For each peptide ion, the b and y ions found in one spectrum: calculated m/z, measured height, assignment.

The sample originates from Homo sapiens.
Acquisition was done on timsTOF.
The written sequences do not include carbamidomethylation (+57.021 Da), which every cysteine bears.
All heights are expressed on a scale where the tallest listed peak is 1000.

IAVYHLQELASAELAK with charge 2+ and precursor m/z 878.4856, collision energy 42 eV
284.197: 387 (b3)
331.234: 361 (y3)
447.260: 690 (b4)
460.277: 942 (y4)
531.314: 200 (y5)
584.319: 542 (b5)
618.346: 155 (y6)
689.383: 671 (y7)
697.403: 1000 (b6)
802.467: 522 (y8)
825.462: 581 (b7)
931.509: 368 (y9)
954.504: 594 (b8)
1059.568: 916 (y10)
1138.625: 497 (b10)
1172.652: 374 (y11)
1309.711: 658 (y12)
1425.737: 361 (b13)
1538.821: 226 (b14)
1609.858: 484 (b15)

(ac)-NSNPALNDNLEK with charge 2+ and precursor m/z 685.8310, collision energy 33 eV
244.093: 584 (b2)
358.136: 491 (b3)
503.282: 379 (y4)
526.226: 484 (b5)
618.309: 441 (y5)
639.310: 323 (b6)
732.352: 428 (y6)
845.436: 397 (y7)
868.380: 621 (b8)
916.473: 329 (y8)
1013.526: 1000 (y9)
1095.506: 373 (b10)
1127.569: 428 (y10)

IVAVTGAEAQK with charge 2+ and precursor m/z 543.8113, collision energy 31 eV
213.160: 124 (b2)
275.171: 66 (y2)
284.197: 259 (b3)
346.208: 93 (y3)
383.265: 17 (b4)
475.251: 184 (y4)
484.313: 35 (b5)
546.288: 106 (y5)
603.310: 477 (y6)
612.372: 41 (b7)
704.357: 788 (y7)
741.414: 20 (b8)
803.426: 269 (y8)
812.451: 16 (b9)
874.463: 1000 (y9)
973.531: 130 (y10)

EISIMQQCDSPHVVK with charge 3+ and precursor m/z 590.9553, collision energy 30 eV
330.166: 300 (b3)
345.250: 255 (y3)
443.250: 282 (b4)
471.229: 573 (y8++)
482.309: 332 (y4)
535.258: 318 (y9++)
574.291: 332 (b5)
579.361: 677 (y5)
599.288: 941 (y10++)
664.808: 1000 (y11++)
666.393: 146 (y6)
702.349: 214 (b6)
721.350: 323 (y12++)
764.866: 396 (y13++)
781.420: 309 (y7)
821.408: 245 (y14++)
941.451: 532 (y8)
1069.510: 273 (y9)
1197.568: 273 (y10)
1328.609: 304 (y11)

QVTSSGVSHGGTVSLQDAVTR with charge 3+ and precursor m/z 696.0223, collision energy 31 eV
228.134: 333 (b2)
345.182: 256 (y6++)
375.235: 191 (y3)
401.725: 243 (y7++)
442.217: 191 (b9++)
445.241: 132 (y8++)
446.272: 241 (y4)
470.728: 264 (b10++)
494.775: 176 (y9++)
549.762: 203 (b12++)
560.267: 124 (b6)
561.299: 199 (y5)
670.849: 172 (y13++)
689.358: 201 (y6)
699.355: 157 (b15++)
714.365: 304 (y14++)
746.368: 293 (b8)
763.384: 197 (b16++)
763.900: 105 (y15++)
792.410: 201 (y16++)
802.442: 61 (y7)
835.926: 262 (y17++)
856.416: 80 (b18++)
879.442: 222 (y18++)
889.474: 166 (y8)
929.966: 1000 (y19++)
956.474: 172 (b20++)
979.500: 417 (y20++)
988.542: 120 (y9)
1098.517: 174 (b12)
1146.611: 61 (y11)
1203.633: 184 (y12)
1340.692: 109 (y13)

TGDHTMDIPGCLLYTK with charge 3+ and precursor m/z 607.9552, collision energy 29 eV
248.160: 502 (y2)
379.642: 662 (b7++)
399.215: 1000 (y6++)
411.224: 577 (y3)
436.184: 911 (b8++)
476.252: 393 (y8++)
484.711: 592 (b9++)
512.210: 343 (b5)
513.221: 289 (b10++)
524.308: 303 (y4)
637.392: 279 (y5)
643.250: 393 (b6)
758.277: 373 (b7)
797.423: 368 (y6)
854.444: 353 (y7)
871.361: 612 (b8)
951.497: 562 (y8)
1185.466: 184 (b11)

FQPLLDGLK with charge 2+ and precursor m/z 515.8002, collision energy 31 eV
276.134: 248 (b2)
317.218: 414 (y3)
432.245: 258 (y4)
545.329: 397 (y5)
658.413: 146 (y6)
755.466: 1000 (y7)

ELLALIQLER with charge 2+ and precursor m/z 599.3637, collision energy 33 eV
243.134: 105 (b2)
304.162: 177 (y2)
356.218: 147 (b3)
417.246: 287 (y3)
427.255: 330 (b4)
540.339: 142 (b5)
545.304: 481 (y4)
653.423: 85 (b6)
658.388: 766 (y5)
771.472: 720 (y6)
781.482: 90 (b7)
842.509: 1000 (y7)
955.594: 517 (y8)
1068.678: 118 (y9)

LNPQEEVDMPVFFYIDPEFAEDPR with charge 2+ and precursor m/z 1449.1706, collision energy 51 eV
272.172: 1000 (y2)
587.278: 461 (y5)
711.331: 923 (b6)
734.347: 758 (y6)
960.442: 483 (y8)
1075.469: 593 (y9)

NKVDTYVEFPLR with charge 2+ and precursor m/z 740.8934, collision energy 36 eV
243.145: 504 (b2)
288.203: 1000 (y2)
342.214: 916 (b3)
385.256: 227 (y3)
457.241: 916 (b4)
532.324: 487 (y4)
661.367: 563 (y5)
721.352: 286 (b6)
760.435: 756 (y6)
820.420: 235 (b7)
923.499: 908 (y7)
1024.546: 395 (y8)
1096.531: 344 (b9)
1139.573: 403 (y9)
1238.642: 748 (y10)
1306.668: 286 (b11)

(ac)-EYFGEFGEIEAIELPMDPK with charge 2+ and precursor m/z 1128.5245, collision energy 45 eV
335.124: 604 (b2)
359.193: 914 (y3)
482.192: 345 (b3)
539.214: 748 (b4)
587.286: 1000 (y5)
668.256: 338 (b5)
700.370: 460 (y6)
815.325: 604 (b6)
829.412: 734 (y7)
872.346: 820 (b7)
942.496: 468 (y8)
1001.389: 957 (b8)
1013.534: 792 (y9)
1114.473: 374 (b9)
1142.576: 381 (y10)
1243.515: 324 (b10)
1255.660: 288 (y11)
1384.703: 259 (y12)
1427.637: 396 (b12)
1441.724: 374 (y13)
1556.679: 273 (b13)

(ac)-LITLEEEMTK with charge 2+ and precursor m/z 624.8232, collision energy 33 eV
248.160: 291 (y2)
269.186: 253 (b2)
370.234: 231 (b3)
379.201: 99 (y3)
483.318: 161 (b4)
508.244: 467 (y4)
612.360: 176 (b5)
637.286: 225 (y5)
766.329: 683 (y6)
870.445: 152 (b7)
879.413: 159 (y7)
980.461: 1000 (y8)
1001.486: 183 (b8)
1093.545: 207 (y9)